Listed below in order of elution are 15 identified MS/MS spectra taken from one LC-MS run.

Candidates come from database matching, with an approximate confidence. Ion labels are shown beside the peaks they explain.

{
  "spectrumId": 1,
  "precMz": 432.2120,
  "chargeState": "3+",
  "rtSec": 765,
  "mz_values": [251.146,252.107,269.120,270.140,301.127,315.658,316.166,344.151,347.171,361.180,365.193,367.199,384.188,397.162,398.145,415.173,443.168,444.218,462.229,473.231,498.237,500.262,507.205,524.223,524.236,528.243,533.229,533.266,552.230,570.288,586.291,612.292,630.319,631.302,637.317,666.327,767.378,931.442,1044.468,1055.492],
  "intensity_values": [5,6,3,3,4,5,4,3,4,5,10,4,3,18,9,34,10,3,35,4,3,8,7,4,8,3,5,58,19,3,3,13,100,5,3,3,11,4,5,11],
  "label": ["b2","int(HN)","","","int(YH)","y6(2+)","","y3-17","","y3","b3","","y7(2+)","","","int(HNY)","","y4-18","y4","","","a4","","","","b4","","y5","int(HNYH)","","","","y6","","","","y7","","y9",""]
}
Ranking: {"IHNYHPATGER": 0.99}
Modifications: none | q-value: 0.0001 | Species: Caulobacter vibrioides

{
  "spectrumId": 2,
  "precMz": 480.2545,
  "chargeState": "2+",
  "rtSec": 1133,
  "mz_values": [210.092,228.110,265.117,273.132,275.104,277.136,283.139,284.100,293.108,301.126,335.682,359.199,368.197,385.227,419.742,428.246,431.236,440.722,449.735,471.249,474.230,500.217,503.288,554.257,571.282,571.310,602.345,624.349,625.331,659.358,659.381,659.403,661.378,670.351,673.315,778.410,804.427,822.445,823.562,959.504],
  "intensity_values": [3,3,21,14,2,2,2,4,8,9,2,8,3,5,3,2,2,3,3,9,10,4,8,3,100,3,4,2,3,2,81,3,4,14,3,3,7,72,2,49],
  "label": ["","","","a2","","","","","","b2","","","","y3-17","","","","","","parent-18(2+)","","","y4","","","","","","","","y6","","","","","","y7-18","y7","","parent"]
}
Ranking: {"HYGVTNLR": 0.90}
Modifications: none | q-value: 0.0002 | Species: Caulobacter vibrioides

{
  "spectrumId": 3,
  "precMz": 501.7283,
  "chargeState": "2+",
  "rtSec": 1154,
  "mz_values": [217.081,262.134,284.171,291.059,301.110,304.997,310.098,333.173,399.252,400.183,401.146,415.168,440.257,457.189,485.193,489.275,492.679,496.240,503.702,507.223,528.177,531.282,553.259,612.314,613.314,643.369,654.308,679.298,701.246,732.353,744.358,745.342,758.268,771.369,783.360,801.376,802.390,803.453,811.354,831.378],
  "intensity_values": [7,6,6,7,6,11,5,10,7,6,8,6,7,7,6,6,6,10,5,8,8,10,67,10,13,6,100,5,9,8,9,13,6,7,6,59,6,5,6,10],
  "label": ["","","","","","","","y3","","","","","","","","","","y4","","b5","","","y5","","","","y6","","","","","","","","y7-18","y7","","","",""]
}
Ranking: {"SNFTGYADK": 0.99}
Modifications: none | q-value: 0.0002 | Species: Caulobacter vibrioides

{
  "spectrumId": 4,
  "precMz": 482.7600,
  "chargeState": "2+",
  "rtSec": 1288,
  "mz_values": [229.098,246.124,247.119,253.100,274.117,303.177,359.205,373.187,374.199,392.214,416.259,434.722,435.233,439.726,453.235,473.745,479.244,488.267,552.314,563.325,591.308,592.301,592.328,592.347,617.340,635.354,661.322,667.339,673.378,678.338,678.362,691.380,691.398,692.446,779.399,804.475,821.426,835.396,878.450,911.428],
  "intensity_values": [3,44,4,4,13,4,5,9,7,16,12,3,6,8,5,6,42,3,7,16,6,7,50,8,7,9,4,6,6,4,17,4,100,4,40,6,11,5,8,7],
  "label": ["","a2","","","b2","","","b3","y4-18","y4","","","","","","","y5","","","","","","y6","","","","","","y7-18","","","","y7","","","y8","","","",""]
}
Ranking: {"C[Carbamidomethyl]IVISSTGK": 0.99}
Modifications: carbamidomethylation on C1 | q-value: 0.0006 | Species: Caulobacter vibrioides

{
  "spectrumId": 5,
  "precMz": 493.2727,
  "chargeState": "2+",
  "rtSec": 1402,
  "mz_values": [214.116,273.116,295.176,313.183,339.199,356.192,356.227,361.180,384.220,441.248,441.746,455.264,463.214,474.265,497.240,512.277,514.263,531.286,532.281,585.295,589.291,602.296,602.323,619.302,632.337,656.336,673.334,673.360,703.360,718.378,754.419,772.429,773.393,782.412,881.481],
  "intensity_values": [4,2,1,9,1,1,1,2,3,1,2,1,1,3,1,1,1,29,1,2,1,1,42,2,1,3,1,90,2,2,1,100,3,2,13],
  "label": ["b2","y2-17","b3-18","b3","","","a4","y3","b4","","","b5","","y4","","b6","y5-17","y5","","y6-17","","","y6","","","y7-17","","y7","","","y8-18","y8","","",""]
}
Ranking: {"NVVAAGLADR": 0.99}
Modifications: none | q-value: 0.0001 | Species: Caulobacter vibrioides

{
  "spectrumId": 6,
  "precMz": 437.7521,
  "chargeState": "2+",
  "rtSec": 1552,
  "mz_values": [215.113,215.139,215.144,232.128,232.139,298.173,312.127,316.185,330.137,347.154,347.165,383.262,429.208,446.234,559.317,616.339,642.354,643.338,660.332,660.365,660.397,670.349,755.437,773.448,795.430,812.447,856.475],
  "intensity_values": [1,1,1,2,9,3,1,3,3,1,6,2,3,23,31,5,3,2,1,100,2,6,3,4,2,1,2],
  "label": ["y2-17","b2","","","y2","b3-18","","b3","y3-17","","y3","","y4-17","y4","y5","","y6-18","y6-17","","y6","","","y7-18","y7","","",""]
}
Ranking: {"TLTLVDGR": 0.99}
Modifications: none | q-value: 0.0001 | Species: Caulobacter vibrioides

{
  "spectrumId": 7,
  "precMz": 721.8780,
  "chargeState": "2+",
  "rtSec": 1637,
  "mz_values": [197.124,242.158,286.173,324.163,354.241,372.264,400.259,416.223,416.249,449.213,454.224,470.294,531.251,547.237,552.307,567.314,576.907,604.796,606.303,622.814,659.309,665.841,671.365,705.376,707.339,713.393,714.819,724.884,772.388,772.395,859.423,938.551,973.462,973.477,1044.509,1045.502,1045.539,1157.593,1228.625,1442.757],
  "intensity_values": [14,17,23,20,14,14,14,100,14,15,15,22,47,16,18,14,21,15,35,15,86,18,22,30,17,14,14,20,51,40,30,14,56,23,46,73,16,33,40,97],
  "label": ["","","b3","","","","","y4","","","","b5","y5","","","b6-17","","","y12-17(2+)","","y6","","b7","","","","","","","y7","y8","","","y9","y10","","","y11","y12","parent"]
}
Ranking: {"LTALANSIQDPSGR": 0.99}
Modifications: none | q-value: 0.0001 | Species: Caulobacter vibrioides

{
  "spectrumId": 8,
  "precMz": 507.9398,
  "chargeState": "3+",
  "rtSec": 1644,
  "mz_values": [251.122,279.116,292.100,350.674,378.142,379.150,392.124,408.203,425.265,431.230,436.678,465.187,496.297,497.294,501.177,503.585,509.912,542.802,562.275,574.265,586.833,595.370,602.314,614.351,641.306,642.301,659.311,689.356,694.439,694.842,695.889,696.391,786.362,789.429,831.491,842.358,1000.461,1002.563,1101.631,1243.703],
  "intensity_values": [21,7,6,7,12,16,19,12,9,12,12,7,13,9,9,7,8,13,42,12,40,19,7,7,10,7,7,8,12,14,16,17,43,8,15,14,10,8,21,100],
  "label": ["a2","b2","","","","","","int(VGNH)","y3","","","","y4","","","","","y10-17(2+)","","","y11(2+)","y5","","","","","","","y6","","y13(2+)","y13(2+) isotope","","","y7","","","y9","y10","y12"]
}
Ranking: {"MFAAVGNHVVALHR": 0.99}
Modifications: none | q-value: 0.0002 | Species: Caulobacter vibrioides

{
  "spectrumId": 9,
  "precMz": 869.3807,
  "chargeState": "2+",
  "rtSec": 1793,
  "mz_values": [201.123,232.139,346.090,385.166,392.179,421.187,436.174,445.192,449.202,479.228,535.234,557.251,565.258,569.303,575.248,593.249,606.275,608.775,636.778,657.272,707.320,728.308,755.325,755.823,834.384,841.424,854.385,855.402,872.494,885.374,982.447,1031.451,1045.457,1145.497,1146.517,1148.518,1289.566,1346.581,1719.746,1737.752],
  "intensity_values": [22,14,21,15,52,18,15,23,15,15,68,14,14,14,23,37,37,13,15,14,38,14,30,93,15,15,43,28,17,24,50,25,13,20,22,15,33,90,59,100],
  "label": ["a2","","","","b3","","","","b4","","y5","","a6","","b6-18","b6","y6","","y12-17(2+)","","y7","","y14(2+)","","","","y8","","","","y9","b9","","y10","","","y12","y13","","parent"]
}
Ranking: {"DLYGGSYQFTATDGDK": 0.99}
Modifications: none | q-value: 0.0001 | Species: Caulobacter vibrioides

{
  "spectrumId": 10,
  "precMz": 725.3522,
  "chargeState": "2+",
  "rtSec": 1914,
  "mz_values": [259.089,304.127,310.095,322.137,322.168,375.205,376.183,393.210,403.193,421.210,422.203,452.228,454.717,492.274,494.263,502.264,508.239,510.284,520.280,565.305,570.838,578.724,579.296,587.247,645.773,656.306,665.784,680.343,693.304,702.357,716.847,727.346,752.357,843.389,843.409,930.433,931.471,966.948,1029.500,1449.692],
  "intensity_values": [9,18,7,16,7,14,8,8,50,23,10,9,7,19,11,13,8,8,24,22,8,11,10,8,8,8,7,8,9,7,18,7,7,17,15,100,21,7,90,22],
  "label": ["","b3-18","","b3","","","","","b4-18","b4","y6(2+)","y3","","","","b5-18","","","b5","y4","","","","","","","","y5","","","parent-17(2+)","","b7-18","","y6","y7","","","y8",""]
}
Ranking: {"YGTVVSYDLNYR": 0.99}
Modifications: none | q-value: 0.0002 | Species: Caulobacter vibrioides

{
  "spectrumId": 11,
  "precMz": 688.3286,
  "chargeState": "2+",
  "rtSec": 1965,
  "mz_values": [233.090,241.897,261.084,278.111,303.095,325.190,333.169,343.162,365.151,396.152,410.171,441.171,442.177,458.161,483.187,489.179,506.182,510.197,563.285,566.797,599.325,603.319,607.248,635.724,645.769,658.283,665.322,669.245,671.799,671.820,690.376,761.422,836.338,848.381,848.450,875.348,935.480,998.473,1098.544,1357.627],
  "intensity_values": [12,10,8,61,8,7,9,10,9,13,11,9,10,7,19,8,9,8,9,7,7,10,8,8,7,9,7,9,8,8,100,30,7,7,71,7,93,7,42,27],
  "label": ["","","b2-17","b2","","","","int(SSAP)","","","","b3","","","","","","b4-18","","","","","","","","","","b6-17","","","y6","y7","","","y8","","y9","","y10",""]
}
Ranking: {"YNYSSAPFLADK": 0.90}
Modifications: none | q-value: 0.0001 | Species: Caulobacter vibrioides

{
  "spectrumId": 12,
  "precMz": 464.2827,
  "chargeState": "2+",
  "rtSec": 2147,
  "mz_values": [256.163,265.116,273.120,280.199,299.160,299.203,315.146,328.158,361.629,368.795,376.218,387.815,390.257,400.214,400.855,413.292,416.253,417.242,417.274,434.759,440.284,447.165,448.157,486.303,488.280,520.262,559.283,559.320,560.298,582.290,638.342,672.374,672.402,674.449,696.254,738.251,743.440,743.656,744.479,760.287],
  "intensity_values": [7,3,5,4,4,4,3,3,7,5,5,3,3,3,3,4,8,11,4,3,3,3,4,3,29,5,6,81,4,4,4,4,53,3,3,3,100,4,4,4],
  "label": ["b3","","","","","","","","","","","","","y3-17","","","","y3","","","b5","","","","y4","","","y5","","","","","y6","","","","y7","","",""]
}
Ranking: {"ALALAALER": 0.99}
Modifications: none | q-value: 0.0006 | Species: Caulobacter vibrioides

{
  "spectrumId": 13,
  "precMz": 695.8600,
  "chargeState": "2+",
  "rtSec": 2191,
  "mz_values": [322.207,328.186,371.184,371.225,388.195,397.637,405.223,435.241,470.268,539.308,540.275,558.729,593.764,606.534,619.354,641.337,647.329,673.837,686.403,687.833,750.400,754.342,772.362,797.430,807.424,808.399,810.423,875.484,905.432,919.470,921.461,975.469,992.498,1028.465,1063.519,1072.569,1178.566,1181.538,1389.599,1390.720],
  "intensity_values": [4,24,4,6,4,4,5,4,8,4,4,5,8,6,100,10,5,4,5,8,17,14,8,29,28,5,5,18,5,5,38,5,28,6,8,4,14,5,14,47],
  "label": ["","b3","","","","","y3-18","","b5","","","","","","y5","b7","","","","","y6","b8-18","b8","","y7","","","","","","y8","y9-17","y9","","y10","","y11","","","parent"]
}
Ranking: {"VLDAANGMPVTFR": 0.99}
Modifications: none | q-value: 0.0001 | Species: Caulobacter vibrioides

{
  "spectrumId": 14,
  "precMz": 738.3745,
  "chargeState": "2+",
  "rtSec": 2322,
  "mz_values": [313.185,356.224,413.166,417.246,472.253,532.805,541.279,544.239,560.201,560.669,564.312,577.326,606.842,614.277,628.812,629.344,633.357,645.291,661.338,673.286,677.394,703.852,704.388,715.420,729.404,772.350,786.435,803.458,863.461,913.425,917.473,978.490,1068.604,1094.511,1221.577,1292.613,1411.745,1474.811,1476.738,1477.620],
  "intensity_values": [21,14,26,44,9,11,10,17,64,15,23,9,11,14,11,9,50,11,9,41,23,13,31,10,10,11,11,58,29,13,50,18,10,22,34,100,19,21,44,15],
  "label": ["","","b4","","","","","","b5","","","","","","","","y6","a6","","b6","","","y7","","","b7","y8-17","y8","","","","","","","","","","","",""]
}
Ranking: {"[Gln->pyro-Glu]-QSDVM[Oxidation]IVAGTLTNK": 0.90}
Modifications: cyclisation to pyroglutamate on the N-terminus and oxidation on M5 | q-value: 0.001 | Species: Caulobacter vibrioides

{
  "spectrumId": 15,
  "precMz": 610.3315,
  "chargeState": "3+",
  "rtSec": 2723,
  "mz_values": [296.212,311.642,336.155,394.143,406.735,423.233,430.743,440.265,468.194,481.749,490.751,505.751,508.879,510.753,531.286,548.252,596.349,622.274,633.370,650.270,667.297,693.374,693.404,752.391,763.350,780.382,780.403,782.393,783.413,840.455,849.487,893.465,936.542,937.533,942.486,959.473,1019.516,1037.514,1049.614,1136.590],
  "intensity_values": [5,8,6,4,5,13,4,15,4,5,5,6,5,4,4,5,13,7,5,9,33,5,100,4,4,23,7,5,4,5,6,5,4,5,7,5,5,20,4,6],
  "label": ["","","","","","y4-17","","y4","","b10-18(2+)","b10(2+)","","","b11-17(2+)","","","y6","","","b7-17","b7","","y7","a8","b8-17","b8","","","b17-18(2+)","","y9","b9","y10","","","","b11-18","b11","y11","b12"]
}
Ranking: {"HNGGMGLLLSGVPGVPPAR": 0.90}
Modifications: none | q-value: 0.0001 | Species: Caulobacter vibrioides

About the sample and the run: Sample source (organism): Caulobacter vibrioides NA1000. Caulobacter vibrioides strains with mutated or truncated PcoB (outer membrane copper transporter) and PcoA were compared by proteomics of periplasmic/outer membrane fractions. The study asks how the PcoB N-terminal domain affects PcoA and PcoB abundance and stability. Sample details: strain: NA1000; medium: PYE. Enzymatic digestion was performed using trypsin. Note that the instrument was timsTOF Pro.